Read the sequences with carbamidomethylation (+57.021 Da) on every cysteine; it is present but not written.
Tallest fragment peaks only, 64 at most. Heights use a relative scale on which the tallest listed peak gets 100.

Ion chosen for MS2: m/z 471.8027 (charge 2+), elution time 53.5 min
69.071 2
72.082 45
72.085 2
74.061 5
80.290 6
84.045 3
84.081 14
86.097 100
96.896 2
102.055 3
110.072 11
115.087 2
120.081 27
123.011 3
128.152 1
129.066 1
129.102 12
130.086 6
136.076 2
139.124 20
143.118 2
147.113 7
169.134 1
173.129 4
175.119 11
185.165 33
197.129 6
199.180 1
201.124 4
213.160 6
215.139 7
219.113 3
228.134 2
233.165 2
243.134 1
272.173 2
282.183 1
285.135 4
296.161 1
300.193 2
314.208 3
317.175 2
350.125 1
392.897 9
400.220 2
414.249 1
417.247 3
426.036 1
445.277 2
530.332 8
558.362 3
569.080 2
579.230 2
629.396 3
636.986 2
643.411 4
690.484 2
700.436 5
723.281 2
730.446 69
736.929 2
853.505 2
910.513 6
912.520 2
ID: VISLLLER
Assignment confidence: secure
Formula: C43H79N11O12
Error: -0.1 ppm
Neutral mass: 941.591 Da
Peaks accounted for: 72.082 [imm(V)], 84.045 [imm(E-18)], 86.097 [imm(L/I)], 102.055 [imm(E)], 173.129 [int(IS-28)], 175.119 [y1], 185.165 [a2], 201.124 [int(IS)], 213.160 [b2], 215.139 [int(LE-28)], 243.134 [int(LE)], 282.183 [b3-18], 300.193 [b3], 314.208 [int(ISL)], 400.220 [y3-17], 417.247 [y3], 530.332 [y4], 643.411 [y5], 730.446 [y6]

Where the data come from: Species sampled: Schistosoma mansoni. Sample details: material: esophageal fragment; time: adult, 45 days after mouse infection. Proteins were subjected to digestion with trypsin.